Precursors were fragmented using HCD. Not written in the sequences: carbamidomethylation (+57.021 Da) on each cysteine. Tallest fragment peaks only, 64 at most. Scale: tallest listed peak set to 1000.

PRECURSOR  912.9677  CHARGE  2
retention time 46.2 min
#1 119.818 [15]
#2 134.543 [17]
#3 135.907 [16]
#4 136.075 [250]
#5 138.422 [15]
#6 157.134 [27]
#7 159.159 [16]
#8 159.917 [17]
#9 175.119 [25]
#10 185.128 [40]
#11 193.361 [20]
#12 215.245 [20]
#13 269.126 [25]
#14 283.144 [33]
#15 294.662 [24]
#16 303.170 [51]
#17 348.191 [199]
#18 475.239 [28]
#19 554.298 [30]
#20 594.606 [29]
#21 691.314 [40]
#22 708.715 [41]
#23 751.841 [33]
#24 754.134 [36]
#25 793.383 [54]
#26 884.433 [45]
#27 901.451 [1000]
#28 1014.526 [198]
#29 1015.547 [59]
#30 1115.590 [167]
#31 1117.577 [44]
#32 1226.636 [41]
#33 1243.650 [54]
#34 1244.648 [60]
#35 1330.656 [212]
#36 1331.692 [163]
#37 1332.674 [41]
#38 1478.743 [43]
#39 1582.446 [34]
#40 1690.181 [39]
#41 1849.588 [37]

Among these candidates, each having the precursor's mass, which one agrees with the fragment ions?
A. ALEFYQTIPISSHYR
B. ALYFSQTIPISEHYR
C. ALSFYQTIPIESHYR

Option B, ALYFSQTIPISEHYR. Totals of matched b and y ions: 3 for A, 10 for B and 8 for C.

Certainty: 99%
Identified fragments: 175.119 -> y1 | 475.239 -> y3 | 691.314 -> y5 | 901.451 -> y7 | 1014.526 -> y8 | 1115.590 -> y9 | 1243.650 -> y10 | 1330.656 -> y11 | 185.128 -> b2 | 348.191 -> b3 | 884.433 -> y7-NH3 | 793.383 -> b7-H2O | 1117.577 -> b10-NH3 | 1332.674 -> b12-H2O | 157.134 -> a2 | 136.075 -> immonium Y | 1244.648 -> y10 M+1